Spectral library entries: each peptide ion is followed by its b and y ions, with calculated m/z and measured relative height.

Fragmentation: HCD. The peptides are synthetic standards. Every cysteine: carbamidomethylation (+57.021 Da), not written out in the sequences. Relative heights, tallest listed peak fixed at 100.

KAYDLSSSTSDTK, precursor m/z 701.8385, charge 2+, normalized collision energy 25
147.113 13 y1
200.139 20 b2
248.160 100 y2
363.203 14 b3
450.219 8 y4
478.230 37 b4
551.267 6 y5
591.314 22 b5
628.786 5 b12 2+
638.299 8 y6
678.346 13 b6
725.331 20 y7
765.378 3 b7
812.363 54 y8
852.410 3 b8
925.447 46 y9
953.457 3 b9
1040.474 35 y10
1155.516 83 b11
1203.538 52 y11
1256.564 13 b12
1274.575 55 y12

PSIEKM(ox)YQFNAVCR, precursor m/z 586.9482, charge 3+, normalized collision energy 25
185.092 31 b2
335.150 8 y2
427.219 15 b4
434.218 23 y3
497.239 23 b8 2+
505.255 31 y4
570.773 23 b9 2+
619.298 54 y5
627.795 8 b10 2+
663.313 8 b11 2+
666.813 23 y10 2+
731.334 31 y11 2+
766.366 54 y6
787.876 69 y12 2+
831.392 100 y13 2+
894.425 8 y7

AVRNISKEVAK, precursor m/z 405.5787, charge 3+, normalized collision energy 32
147.113 41 y1
171.113 11 b2
218.150 38 y2
221.132 3 b4 2+
277.674 1 b5 2+
287.682 3 y5 2+
317.218 21 y3
321.190 3 b6 2+
327.214 20 b3
331.198 4 y6 2+
385.238 2 b7 2+
441.257 100 b4
446.261 32 y4
449.759 45 b8 2+
499.293 16 b9 2+
522.812 10 y9 2+
534.812 4 b10 2+
554.341 38 b5
572.346 10 y10 2+
574.356 22 y5
641.373 43 b6
661.388 22 y6
769.468 13 b7
898.510 10 b8

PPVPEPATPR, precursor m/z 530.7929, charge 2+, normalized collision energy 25
175.119 3 y1
195.113 8 b2
272.172 1 y2
294.181 44 b3
384.206 31 y7 2+
433.740 9 y8 2+
482.267 24 y9 2+
520.277 10 b5
541.309 21 y5
670.352 2 y6
767.405 100 y7
789.414 5 b8
866.473 12 y8
963.526 15 y9

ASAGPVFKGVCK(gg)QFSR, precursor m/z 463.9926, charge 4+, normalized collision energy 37
159.076 48 b2
175.119 24 y1
262.151 24 y2
390.212 4 y5 2+
409.219 56 y3
470.227 6 y6 2+
519.761 4 y7 2+
522.945 8 y12 3+
537.278 47 y4
548.272 5 y8 2+
612.319 40 y9 2+
685.854 47 y10 2+
735.388 24 y11 2+
779.416 22 y5
783.914 10 y12 2+
812.425 4 y13 2+
939.447 48 y6
1038.515 25 y7
1095.536 100 y8
1223.631 19 y9
1370.700 10 y10

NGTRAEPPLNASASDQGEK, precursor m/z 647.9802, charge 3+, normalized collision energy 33
147.113 5 y1
172.072 3 b2
273.119 2 b3
276.155 2 y2
315.154 4 b6 2+
333.177 14 y3
363.680 67 b7 2+
412.206 71 b8 2+
429.220 3 b4
461.235 21 y4
468.749 16 b9 2+
500.258 5 b5
525.770 19 b10 2+
561.289 28 b11 2+
576.262 14 y5
604.805 2 b12 2+
608.794 3 y12 2+
629.300 100 b6
657.320 15 y13 2+
663.294 42 y6
726.353 46 b7
734.332 48 y7
821.364 79 y8
892.401 30 y9
936.490 44 b9
1006.444 37 y10
1050.533 9 b10
1119.528 6 y11
1121.570 2 b11
1216.580 4 y12

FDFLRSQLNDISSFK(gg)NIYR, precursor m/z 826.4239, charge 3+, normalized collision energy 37
175.119 26 y1
263.103 26 b2
338.182 20 y2
410.171 6 b3
451.266 8 y3
477.761 5 y6 2+
523.255 3 b4
565.309 33 y4
618.804 5 b10 2+
679.356 8 b5
766.388 7 b6
807.447 31 y5
894.447 24 b7
954.516 20 y6
1007.531 16 b8
1041.548 35 y7
1108.085 6 y17 2+
1121.574 9 b9
1128.580 100 y8
1165.598 7 y18 2+
1236.601 71 b10
1241.664 14 y9
1356.691 6 y10

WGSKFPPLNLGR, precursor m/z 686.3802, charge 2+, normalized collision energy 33
175.119 4 y1
244.108 5 b2
331.140 7 b3
335.206 1 y6 2+
383.732 10 y7 2+
459.235 7 b4
521.314 1 y9 2+
593.341 2 y11 2+
606.303 19 b5
669.404 9 y6
703.356 1 b6
766.457 100 y7
913.525 31 y8
1041.620 2 y9
1128.652 2 y10
1185.674 2 y11
1197.641 1 b11

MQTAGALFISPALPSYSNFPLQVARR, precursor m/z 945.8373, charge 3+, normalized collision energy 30
175.119 8 y1
260.106 39 b2
361.154 18 b3
432.191 4 b4
560.250 7 b6
673.334 6 b7
767.910 17 y13 2+
820.402 4 b8
824.452 4 y14 2+
859.970 3 y15 2+
908.497 63 y16 2+
952.013 86 y17 2+
1008.555 80 y18 2+
1082.089 100 y19 2+
1138.631 65 y20 2+
1174.150 17 y21 2+
1202.660 61 y22 2+
1238.179 31 y23 2+
1288.703 45 y24 2+
1534.812 3 y13

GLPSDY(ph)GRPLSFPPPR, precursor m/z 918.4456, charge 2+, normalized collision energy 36
175.119 26 y1
272.172 14 y2
369.224 24 y3
466.277 96 y4
562.322 14 y10 2+
613.346 14 y5
683.837 71 y11 2+
700.378 13 y6
741.350 8 y12 2+
833.393 100 y14 2+
910.515 60 y8
926.377 13 b8
1370.614 14 b12